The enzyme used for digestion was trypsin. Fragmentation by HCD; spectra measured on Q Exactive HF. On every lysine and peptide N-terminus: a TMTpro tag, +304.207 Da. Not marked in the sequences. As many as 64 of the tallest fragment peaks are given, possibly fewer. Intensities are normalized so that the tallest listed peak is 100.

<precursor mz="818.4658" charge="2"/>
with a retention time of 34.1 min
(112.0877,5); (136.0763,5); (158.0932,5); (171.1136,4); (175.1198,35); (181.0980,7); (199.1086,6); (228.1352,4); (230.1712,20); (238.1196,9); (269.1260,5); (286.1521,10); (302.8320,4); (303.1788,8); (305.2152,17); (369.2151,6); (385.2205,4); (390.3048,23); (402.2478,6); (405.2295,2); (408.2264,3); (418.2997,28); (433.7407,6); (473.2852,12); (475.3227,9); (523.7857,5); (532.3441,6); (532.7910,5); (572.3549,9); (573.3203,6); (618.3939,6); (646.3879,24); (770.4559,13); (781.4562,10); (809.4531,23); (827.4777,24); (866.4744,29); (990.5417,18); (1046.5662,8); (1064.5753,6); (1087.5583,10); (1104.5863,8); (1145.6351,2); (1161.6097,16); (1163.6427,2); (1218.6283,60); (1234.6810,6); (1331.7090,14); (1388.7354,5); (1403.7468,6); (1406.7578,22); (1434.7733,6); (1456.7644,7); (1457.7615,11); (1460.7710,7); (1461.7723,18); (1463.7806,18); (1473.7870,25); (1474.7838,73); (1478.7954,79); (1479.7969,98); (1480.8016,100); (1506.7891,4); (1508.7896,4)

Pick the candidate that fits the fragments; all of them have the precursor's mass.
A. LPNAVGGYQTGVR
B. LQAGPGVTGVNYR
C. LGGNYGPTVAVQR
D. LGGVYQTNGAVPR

Chosen: C (LGGNYGPTVAVQR). Matched b and y ions by option: 3 for A, 3 for B, 20 for C and 7 for D.

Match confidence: 0.99
Labelled peaks: {"112.0877": "imm. R-NH3", "136.0763": "imm. Y", "158.0932": "y1-NH3", "175.1198": "y1", "286.1521": "y2-NH3", "303.1788": "y2", "305.2152": "cleaved tag", "369.2151": "PTVA internal", "385.2205": "y3-NH3", "390.3048": "a1", "402.2478": "y3", "418.2997": "b1", "473.2852": "y4", "475.3227": "b2", "532.3441": "b3", "572.3549": "y5", "618.3939": "a4", "646.3879": "b4", "770.4559": "y7", "781.4562": "a5", "809.4531": "b5", "827.4777": "y8", "866.4744": "b6", "990.5417": "y9", "1046.5662": "b8-H2O", "1064.5753": "b8", "1087.5583": "y10-NH3", "1104.5863": "y10", "1145.6351": "b9-H2O", "1161.6097": "y11", "1163.6427": "b9", "1218.6283": "y12", "1234.6810": "b10"}